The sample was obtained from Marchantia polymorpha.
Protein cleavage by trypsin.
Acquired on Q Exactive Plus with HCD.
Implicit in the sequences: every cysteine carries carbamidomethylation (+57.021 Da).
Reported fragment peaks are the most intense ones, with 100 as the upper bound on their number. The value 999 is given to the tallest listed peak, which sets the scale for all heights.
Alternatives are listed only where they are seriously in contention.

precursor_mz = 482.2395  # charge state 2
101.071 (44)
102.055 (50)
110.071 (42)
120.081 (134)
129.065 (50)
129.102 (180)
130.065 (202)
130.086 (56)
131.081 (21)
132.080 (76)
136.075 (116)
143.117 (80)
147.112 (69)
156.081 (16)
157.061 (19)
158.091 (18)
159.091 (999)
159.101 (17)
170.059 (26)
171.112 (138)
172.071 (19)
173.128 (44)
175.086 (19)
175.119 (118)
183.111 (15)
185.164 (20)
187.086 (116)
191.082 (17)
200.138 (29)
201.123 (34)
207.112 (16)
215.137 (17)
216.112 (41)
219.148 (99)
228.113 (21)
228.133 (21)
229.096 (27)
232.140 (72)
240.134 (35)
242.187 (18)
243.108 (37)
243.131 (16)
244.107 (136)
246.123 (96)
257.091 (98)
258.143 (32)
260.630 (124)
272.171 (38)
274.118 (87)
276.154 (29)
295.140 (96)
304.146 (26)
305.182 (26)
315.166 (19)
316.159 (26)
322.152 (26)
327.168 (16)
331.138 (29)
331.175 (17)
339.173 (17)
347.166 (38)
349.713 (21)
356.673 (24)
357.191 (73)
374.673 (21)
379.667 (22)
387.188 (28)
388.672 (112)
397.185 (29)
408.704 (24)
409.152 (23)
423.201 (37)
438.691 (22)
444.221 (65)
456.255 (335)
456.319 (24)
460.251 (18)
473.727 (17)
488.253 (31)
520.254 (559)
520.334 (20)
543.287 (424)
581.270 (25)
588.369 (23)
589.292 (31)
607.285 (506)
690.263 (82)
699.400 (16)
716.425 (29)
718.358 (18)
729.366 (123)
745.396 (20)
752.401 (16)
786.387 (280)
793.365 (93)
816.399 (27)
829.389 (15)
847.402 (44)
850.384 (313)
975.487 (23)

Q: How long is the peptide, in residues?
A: Residues: 8.

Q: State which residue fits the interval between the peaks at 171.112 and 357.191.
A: gap=186.079; residue=tryptophan (W); residue mass=186.079

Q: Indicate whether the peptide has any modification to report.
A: Yes. On the peptide: oxidation on M7.

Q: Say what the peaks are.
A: 175.12 y1+ +R; 322.15 y2+ +M[+15.9949]; 423.20 y3+ +T; 520.25 y4+ +P; 260.63 y4++; 607.29 y5+ +S; 304.15 y5++; 793.37 y6+ +W; 397.19 y6++; 850.38 y7+ +G; 171.11 b2+ +LG; 357.19 b3+ +W; 444.22 b4+ +S; 158.09 y1-NH3+; 456.26 y4-CH4SO+; 543.29 y5-CH4SO+; 295.14 y5-H2O++; 729.37 y6-CH4SO+; 388.67 y6-NH3++; 786.39 y7-CH4SO+; 143.12 a2+; 473.73 precursor-NH3++; 216.11 GW-CO internal; 244.11 GW internal; 246.12 WS-CO internal; 274.12 WS internal; 331.14 GWS internal; 159.09 imm(W)

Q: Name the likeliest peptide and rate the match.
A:
1. LGWSPTM[+15.9949]R	0.99

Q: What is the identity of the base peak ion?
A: It is imm(W) at m/z 159.091: the immonium ion of tryptophan.